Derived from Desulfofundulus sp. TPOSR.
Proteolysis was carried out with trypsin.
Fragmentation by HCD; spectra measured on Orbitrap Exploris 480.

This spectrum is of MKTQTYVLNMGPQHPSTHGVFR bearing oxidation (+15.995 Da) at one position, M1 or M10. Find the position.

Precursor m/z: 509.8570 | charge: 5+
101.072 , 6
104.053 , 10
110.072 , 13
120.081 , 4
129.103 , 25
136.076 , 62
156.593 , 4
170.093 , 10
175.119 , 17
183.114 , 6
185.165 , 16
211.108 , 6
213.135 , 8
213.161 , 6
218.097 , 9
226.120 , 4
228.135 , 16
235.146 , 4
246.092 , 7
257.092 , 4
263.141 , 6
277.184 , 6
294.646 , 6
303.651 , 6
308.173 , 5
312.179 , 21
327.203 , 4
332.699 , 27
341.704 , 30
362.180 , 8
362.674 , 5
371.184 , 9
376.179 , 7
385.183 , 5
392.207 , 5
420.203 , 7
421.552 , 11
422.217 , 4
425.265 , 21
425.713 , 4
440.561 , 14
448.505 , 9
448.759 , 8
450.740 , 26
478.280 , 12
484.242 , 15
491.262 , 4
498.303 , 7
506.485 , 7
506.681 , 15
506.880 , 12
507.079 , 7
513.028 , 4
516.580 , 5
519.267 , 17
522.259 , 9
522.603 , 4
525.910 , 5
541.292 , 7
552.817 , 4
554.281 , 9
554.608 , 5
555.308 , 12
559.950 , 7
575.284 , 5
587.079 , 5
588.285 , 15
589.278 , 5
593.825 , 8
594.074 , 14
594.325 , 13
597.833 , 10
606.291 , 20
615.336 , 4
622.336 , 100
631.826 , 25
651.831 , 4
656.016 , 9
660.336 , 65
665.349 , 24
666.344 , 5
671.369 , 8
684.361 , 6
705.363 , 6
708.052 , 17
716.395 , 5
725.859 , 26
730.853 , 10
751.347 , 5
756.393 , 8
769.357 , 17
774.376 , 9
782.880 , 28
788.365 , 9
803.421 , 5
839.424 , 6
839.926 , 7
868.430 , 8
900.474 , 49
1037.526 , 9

It is on M1, making the peptide M[Oxidation]KTQTYVLNMGPQHPSTHGVFR. With the modification on M1 there is a fit to b5 at 606.291, y13^2+ at 725.859 and y14^2+ at 782.880; with it on M10 there is not.

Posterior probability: 99%
Fragment ions: 101.072 = immonium Q; 104.053 = immonium M; 110.072 = immonium H; 120.081 = immonium F; 136.076 = immonium Y; 175.119 = y1; 185.165 = int(VL-CO); 213.161 = int(VL); 218.097 = int(NM-CO); 226.120 = int(PQ); 228.135 = int(LN); 235.146 = int(YV-CO); 246.092 = int(NM); 263.141 = int(YV); 294.646 = b5-H2O^2+; 303.651 = b5^2+; 308.173 = y5^2+; 327.203 = int(VLN); 376.179 = b6-H2O^2+; 385.183 = b6^2+; 420.203 = int(GPQH); 421.552 = y11^3+; 425.713 = b7-H2O^2+; 440.561 = y12^3+; 450.740 = y8^2+; 478.280 = y4; 484.242 = y13^3+; 491.262 = b8^2+; 519.267 = y9^2+; 522.259 = y14^3+; 559.950 = y15^3+; 588.285 = b5-H2O; 606.291 = b5; 615.336 = y5; 631.826 = y11^2+; 651.831 = y12-NH3^2+; 660.336 = y12^2+; 705.363 = b6-CH4SO; 716.395 = y6; 725.859 = y13^2+; 751.347 = b6-H2O; 769.357 = b6; 774.376 = y14-NH3^2+; 782.880 = y14^2+; 803.421 = y7; 839.424 = y15^2+; 839.926 = y15^2+ isotope; 868.430 = b7; 900.474 = y8; 1037.526 = y9